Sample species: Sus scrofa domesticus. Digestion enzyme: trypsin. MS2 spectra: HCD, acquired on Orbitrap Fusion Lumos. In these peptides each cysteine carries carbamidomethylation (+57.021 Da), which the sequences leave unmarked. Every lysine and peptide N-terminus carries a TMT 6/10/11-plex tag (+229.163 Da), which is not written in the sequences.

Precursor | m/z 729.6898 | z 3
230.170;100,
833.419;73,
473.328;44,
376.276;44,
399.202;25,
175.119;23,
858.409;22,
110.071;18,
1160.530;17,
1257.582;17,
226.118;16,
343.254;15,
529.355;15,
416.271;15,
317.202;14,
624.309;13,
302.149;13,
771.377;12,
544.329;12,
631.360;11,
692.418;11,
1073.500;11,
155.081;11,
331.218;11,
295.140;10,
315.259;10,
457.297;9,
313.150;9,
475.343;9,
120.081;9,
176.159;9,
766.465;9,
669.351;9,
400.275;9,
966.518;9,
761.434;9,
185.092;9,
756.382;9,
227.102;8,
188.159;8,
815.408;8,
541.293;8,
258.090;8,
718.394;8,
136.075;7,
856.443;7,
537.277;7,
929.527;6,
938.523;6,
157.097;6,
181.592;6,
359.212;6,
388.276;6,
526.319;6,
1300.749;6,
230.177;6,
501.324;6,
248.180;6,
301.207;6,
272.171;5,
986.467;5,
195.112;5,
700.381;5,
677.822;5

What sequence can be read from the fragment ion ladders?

At charge 3+, a precursor m/z of 729.6898 gives a neutral mass of 2186.048 Da.

With water plus a proton (19.018) as the starting point, the y ladder from the C-terminus reads:
y1 175.119: +156.101 = R
y? 537.277: +362.158 = a gap that this step does not resolve
y? 624.309: +87.032 = S
y? 771.377: +147.068 = F
y? 858.409: +87.032 = S
y? 986.467: +128.058 = Q
y? 1073.500: +87.033 = S
y? 1160.530: +87.030 = S
y? 1257.582: +97.052 = P
Gap from the last y ion to MH+: 929.47 = a gap that this step does not resolve

Stepping through the b ions from the N-terminus, beginning from a proton (1.007):
b1 343.254: +342.247 = L/I with the terminal +229.16
b2 400.275: +57.021 = G
b3 457.297: +57.022 = G
b4 544.329: +87.032 = S
b5 631.360: +87.031 = S
b6 718.394: +87.034 = S
b7 833.419: +115.025 = D

Joining the ladders at b 833.419 and y 1257.582: 97.06 = P

The steps fix LGGSSSDPPSSQSFS{362.158}R, where a mass stands for residues that they leave open. Leu and Ile weigh the same, so both are written L.

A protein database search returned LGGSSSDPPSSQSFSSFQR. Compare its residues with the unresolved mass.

Gap 362.158 -> SFQ (362.159)
The peptide's calculated mass is 2186.044 Da.

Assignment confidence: very strong
Assigned peaks: whole tag at 230.170; b7 at 833.419; y1 at 175.119; y7 at 858.409; y10 at 1160.530; y11 at 1257.582; b1 at 343.254; y5 at 624.309; y6 at 771.377; b4 at 544.329; b5 at 631.360; y9 at 1073.500; a1 at 315.259; b3 at 457.297; imm F at 120.081; b2 at 400.275; b7-H2O at 815.408; b6 at 718.394; y4 at 537.277; b4-H2O at 526.319; y8 at 986.467; b6-H2O at 700.381; y12^2 at 677.822
Probable second peptide in the scan: SVIYYQVK, 2+, precursor 729.44. Ions: y1 at 376.276; b2 at 416.271; y2 at 475.343; b3 at 529.355; b4 at 692.418; y4 at 766.465; y5 at 929.527